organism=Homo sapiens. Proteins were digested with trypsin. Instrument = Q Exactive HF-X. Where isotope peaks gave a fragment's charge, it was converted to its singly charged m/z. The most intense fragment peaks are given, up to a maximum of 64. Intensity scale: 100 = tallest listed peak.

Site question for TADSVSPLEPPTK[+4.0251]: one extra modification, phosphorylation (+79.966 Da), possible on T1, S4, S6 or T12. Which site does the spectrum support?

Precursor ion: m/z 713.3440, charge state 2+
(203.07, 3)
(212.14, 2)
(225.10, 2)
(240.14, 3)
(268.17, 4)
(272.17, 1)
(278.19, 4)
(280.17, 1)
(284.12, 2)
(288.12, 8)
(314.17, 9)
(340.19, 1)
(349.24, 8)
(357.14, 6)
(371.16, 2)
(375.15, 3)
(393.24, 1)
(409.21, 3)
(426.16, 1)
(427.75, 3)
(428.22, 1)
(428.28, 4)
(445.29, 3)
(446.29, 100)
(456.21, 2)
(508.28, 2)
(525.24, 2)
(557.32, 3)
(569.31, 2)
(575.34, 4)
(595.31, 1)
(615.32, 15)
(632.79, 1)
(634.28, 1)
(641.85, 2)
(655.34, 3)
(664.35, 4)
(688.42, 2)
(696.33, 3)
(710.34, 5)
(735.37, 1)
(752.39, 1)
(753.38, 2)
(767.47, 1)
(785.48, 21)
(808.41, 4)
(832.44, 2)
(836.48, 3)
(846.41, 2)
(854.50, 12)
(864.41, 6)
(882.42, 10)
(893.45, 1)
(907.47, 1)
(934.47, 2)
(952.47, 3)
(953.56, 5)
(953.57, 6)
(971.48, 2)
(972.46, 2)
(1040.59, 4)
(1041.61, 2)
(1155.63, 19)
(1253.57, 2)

b4 at 375.15 and y8 at 952.47 can be explained by S6 but not by S4. b3 at 288.12, b4 at 375.15 and y8 at 952.47 can be explained by S6 but not by T1. When tested against y3 at 349.24, y4 at 446.29 and y7 at 785.48, the placement at S6 holds and the placement at T12 does not. The modification is located at S6, i.e. TADSVS[+79.9663]PLEPPTK[+4.0251].

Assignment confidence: 0.99
Annotated peaks: DS internal at 203.07 | b3 at 288.12 | PLE internal at 340.19 | y3 at 349.24 | b4-H2O at 357.14 | b4 at 375.15 | y7++ at 393.24 | y8-H3PO4++ at 427.75 | y4-H2O at 428.28 | y4 at 446.29 | b5-H2O at 456.21 | y5-H2O at 557.32 | y5 at 575.34 | y6 at 688.42 | b8-H3PO4 at 753.38 | y7-H2O at 767.47 | y7 at 785.48 | y8-H3PO4 at 854.50 | b9-H3PO4 at 882.42 | y8-H2O at 934.47 | y8 at 952.47 | y9-H3PO4 at 953.56 | y10-H3PO4 at 1040.59 | y10-H3PO4 isotope at 1041.61 | y11-H3PO4 at 1155.63